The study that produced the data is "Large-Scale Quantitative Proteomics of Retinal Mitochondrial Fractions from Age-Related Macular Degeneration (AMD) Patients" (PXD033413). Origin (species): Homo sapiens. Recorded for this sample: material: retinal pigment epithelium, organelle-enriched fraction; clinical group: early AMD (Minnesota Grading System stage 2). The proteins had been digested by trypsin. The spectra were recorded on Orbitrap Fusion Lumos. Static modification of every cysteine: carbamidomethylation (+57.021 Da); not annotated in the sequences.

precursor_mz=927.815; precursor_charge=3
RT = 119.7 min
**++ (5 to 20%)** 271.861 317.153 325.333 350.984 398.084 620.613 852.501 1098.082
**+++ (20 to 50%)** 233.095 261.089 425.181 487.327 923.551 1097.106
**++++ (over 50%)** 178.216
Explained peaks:
233.095,a2
261.089,b2
487.327,y4
852.501,y7
923.551,y8
1097.106,y19++
Top candidate: EMVTQAQQEITVQQLMAHLDAIRK
Confidence: 60%
Next best: -